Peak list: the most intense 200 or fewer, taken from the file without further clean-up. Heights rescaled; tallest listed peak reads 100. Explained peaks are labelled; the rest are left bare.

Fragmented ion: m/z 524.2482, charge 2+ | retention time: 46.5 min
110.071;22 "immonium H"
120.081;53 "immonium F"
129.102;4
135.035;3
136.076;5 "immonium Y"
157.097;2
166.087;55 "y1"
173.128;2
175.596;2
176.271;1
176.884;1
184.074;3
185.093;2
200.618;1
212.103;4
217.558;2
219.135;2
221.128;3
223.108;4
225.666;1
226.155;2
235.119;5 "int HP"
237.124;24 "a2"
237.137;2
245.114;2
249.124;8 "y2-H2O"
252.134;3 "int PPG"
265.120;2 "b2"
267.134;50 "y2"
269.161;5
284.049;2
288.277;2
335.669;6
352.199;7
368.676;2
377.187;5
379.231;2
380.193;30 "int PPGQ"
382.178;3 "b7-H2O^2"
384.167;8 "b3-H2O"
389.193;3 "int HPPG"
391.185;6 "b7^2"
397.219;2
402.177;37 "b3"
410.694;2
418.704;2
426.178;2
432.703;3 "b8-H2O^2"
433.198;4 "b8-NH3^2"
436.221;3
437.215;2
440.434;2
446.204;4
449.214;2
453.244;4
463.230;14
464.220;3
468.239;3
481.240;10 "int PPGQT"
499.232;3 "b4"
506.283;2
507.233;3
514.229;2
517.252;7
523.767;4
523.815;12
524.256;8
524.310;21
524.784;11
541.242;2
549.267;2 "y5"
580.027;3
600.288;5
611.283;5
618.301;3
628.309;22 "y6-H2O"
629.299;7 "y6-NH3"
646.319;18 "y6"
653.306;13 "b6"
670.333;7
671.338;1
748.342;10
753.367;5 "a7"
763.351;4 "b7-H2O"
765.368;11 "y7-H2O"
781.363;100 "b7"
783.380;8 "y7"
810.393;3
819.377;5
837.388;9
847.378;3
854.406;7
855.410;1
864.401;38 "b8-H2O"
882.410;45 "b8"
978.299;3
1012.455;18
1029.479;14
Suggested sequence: TYHPPGQTF [very high, 99%]
Modified residues: none | Molecular formula: C49H66N12O14 | Theoretical neutral mass: 1046.4821 Da | Intensity explained: 68% | Cleavages seen: 6 of 8 | Taxon: Homo sapiens | Measured neutral mass: 1046.482 Da | Order taken from the database: T1-Y2, P5-G6

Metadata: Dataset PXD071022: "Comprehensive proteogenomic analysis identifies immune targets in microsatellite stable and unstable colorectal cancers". Origin (species): Homo sapiens. Recorded for this sample: material: primary tumor tissue (colon); clinical group: mucinous adenocarcinoma; extract: HLA class I peptides (W6/32 immunoprecipitation). No digest: the peptides were measured without adding a protease. Acquisition was done on Orbitrap Ascend.